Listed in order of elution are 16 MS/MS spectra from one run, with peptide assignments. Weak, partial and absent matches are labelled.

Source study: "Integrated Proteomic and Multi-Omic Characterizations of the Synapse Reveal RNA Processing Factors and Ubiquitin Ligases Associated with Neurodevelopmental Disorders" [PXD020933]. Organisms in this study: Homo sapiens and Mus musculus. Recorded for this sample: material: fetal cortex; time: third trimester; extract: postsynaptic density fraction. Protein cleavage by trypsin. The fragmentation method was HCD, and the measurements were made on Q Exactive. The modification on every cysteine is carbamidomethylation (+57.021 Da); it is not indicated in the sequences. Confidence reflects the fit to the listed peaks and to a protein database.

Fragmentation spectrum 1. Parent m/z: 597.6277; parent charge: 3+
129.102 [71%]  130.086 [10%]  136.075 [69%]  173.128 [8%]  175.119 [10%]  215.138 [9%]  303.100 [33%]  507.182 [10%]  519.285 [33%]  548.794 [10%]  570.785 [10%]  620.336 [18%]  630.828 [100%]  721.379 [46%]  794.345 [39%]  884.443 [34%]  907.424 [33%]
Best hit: IHEDANGGIYTTGVTSR - fairly confident, 90%
Labelled peaks: y1 (175.119) | y5 (519.285) | y6 (620.336) | y7 (721.379) | y8 (884.443) | b8 (794.345) | b9 (907.424) | immonium Y (136.075)

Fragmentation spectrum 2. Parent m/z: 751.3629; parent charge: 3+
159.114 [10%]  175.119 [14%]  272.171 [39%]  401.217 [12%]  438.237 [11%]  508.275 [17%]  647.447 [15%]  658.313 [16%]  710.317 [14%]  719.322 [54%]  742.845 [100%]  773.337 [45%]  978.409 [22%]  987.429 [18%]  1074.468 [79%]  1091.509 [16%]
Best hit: GGAKPPGVSPGSSVSDVDQEEPR - fairly confident, 90%
Labelled peaks: y1 (175.119) | y2 (272.171) | y3 (401.217) | y5 (658.313) | y6 (773.337) | y8 (987.429) | y9 (1074.468)

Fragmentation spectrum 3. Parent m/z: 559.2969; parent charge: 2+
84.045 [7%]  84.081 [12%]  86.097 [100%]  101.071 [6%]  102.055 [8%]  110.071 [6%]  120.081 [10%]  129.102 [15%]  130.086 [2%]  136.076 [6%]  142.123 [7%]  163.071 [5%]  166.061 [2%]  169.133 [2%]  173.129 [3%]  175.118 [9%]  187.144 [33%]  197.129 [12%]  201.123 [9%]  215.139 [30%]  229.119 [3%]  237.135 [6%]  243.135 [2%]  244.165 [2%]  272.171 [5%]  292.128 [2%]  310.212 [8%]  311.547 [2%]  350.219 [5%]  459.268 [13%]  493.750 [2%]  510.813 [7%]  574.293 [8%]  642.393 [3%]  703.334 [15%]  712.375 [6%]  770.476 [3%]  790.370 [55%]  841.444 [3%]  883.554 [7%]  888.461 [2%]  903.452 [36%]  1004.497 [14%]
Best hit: ITISEDGNLR - confident, 99%
Labelled peaks: y1 (175.118) | y4 (459.268) | y5 (574.293) | y6 (703.334) | y7 (790.370) | y8 (903.452) | y9 (1004.497) | b2 (215.139) | y9-H2O²⁺ (493.750) | b2-H2O (197.129) | b3-H2O (310.212) | a2 (187.144) | internal IS-CO (173.129) | internal IS (201.123) | immonium E-H2O (84.045) | immonium L/I (86.097) | immonium E (102.055)

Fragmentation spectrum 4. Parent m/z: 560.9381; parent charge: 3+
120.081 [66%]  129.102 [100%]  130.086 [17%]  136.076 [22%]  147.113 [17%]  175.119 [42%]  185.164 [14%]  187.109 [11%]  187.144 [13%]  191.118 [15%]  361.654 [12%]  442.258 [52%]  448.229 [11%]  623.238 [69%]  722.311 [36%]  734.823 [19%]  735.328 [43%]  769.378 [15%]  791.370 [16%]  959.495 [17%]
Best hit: VLGRFDEAAVCCQR - fairly confident, 90%
Labelled peaks: y1 (175.119) | y4 (623.238) | y5 (722.311) | y5²⁺ (361.654) | y12²⁺ (734.823) | y13²⁺ (791.370) | b9 (959.495) | a2 (185.164) | immonium F (120.081)

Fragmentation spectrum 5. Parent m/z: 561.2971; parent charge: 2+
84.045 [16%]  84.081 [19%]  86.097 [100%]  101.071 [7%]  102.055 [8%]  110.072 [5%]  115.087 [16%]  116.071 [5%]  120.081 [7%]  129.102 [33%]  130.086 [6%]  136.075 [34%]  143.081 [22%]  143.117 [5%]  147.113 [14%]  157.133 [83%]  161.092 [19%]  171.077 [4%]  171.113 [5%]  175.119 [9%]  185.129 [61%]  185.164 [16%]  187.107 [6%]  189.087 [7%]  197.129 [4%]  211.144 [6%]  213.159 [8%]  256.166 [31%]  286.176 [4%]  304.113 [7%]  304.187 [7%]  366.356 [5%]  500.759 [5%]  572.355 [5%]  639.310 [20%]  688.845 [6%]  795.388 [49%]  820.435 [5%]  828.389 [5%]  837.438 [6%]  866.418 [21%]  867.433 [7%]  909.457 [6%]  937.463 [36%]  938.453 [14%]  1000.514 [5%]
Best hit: no peptide assigned

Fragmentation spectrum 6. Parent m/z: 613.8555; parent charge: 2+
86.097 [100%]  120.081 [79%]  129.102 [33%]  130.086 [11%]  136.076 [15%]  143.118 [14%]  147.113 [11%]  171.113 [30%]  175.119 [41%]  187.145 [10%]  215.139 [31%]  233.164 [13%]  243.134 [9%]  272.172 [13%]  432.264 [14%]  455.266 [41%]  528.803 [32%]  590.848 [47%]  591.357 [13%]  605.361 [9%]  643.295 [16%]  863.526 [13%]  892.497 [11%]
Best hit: unidentified

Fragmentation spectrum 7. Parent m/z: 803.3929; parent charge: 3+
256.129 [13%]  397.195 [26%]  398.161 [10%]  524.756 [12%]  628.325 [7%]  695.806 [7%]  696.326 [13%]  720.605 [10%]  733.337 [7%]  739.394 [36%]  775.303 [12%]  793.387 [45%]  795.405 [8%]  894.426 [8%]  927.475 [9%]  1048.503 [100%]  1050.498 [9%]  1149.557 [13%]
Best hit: SGTSTPTTPGSTAITPGTPPSYSSR - fairly confident, 90%
Labelled peaks: y6 (696.326) | y7 (793.387) | y7²⁺ (397.195) | y8 (894.426) | y10 (1048.503) | y10²⁺ (524.756) | y11 (1149.557) | b8 (733.337) | internal TPG (256.129)

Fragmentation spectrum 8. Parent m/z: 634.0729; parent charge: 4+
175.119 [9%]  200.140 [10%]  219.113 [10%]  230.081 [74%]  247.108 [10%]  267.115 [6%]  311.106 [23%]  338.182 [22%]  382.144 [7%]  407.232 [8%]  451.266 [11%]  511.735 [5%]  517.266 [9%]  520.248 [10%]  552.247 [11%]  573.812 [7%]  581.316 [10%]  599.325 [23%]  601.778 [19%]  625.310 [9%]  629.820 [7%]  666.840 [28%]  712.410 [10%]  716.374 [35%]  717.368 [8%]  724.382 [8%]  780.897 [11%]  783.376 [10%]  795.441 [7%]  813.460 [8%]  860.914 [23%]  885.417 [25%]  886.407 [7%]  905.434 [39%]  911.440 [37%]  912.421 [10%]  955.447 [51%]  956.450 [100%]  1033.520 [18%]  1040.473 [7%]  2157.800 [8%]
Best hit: RQVQSLTCEVDALKGTNESLER - fairly confident, 90%
Labelled peaks: y1 (175.119) | y8 (905.434) | y9 (1033.520) | y9²⁺ (517.266) | y10²⁺ (573.812) | y12²⁺ (666.840) | y13²⁺ (716.374) | y14²⁺ (780.897) | y15²⁺ (860.914) | y16²⁺ (911.440) | b5 (599.325) | b6 (712.410) | b7 (813.460) | b7²⁺ (407.232) | b5-H2O (581.316) | b7-H2O (795.441) | b8-NH3 (956.450) | precursor-NH3⁴⁺ (629.820)

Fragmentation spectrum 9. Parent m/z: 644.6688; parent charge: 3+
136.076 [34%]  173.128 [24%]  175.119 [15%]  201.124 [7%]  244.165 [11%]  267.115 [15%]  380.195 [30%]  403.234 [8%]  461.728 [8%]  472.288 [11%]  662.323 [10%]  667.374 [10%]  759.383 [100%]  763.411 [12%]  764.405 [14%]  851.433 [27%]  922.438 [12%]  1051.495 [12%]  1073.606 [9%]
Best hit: QKAPLEITEYPCVEVR - fairly confident, 90%
Labelled peaks: y1 (175.119) | y3 (403.234) | y5 (662.323) | y6 (759.383) | y6²⁺ (380.195) | y7 (922.438) | y7²⁺ (461.728) | y8 (1051.495) | b6 (667.374) | immonium Y (136.076)

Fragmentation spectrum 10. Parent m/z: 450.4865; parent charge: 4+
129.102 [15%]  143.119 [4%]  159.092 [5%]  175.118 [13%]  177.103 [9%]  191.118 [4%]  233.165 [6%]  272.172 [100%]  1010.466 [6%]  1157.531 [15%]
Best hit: KRASGPGDPAPAGHLDPR - tentative, 60%
Labelled peaks: y1 (175.118) | y2 (272.172)

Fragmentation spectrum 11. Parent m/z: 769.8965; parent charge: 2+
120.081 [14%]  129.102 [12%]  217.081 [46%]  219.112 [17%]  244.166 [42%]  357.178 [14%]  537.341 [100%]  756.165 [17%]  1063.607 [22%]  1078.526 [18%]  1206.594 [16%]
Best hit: SEVCGGDLALPPVPK - fairly confident, 90%
Labelled peaks: y2 (244.166) | y5 (537.341) | y11 (1063.607) | b2 (217.081) | y1-H2O (129.102) | internal GDLA (357.178)

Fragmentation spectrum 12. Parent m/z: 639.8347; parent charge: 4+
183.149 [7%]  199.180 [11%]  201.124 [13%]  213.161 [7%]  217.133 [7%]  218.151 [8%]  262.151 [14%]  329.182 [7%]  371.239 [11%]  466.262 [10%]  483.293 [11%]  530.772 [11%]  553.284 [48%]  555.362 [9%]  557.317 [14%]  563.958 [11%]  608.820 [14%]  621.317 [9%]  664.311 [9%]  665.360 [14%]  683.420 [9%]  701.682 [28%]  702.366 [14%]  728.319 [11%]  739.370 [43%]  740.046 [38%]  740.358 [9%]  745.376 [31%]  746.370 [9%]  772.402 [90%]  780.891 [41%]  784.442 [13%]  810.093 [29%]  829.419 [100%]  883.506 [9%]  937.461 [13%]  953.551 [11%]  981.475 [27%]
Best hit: IIANALSSEPACLAEIEEDKARR - fairly confident, 90%
Labelled peaks: y10²⁺ (608.820) | y11²⁺ (665.360) | y12²⁺ (745.376) | y13²⁺ (780.891) | y14²⁺ (829.419) | y14³⁺ (553.284) | y16²⁺ (937.461) | b5 (483.293) | b5-NH3 (466.262) | a2 (199.180)

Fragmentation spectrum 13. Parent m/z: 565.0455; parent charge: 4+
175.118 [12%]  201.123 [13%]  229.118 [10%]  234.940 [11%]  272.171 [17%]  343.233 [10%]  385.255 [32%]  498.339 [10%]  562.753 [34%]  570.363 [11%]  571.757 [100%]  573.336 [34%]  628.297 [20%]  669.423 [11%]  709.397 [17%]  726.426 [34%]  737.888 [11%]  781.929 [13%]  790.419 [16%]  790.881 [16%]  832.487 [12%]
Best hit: ESRDHTTLSDIYLNNIIPR - fairly confident, 90%
Labelled peaks: y1 (175.118) | y2 (272.171) | y3 (385.255) | y4 (498.339) | y6 (726.426) | b10²⁺ (571.757) | b11²⁺ (628.297) | y6-NH3 (709.397) | b10-H2O²⁺ (562.753) | internal LS (201.123) | internal DI (229.118)

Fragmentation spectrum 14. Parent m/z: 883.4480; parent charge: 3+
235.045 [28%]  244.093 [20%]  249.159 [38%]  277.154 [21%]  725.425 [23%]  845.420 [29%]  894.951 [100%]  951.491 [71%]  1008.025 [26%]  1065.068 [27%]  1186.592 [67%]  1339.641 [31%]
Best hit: YINENLIVNTDELGRDCLINAAK - fairly confident, 90%
Labelled peaks: y15²⁺ (845.420) | y16²⁺ (894.951) | y17²⁺ (951.491) | y18²⁺ (1008.025) | y19²⁺ (1065.068) | y21²⁺ (1186.592) | b2 (277.154) | a2 (249.159) | internal NE (244.093)

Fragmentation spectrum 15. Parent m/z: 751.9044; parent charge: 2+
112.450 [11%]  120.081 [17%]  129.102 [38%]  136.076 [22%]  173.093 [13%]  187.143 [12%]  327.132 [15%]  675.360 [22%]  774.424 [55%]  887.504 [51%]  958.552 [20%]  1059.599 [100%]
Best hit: EAGSVTALVQCVLR - fairly confident, 90%
Labelled peaks: y5 (675.360) | y6 (774.424) | y7 (887.504) | y8 (958.552) | y9 (1059.599) | b4-H2O (327.132) | a2 (173.093)

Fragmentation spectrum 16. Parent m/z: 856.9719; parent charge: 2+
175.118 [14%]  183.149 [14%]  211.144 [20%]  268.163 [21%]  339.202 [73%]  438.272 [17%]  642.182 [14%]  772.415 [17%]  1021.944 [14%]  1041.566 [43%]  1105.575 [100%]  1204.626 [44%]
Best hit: GLPLQVGGSIENLLM(+15.99)R - fairly confident, 90%
Labelled peaks: y1 (175.118) | y10 (1105.575) | y11 (1204.626) | b3 (268.163) | y10-CH4SO (1041.566) | internal LP-CO (183.149) | internal LP (211.144) | internal PLQ (339.202) | internal PLQV (438.272)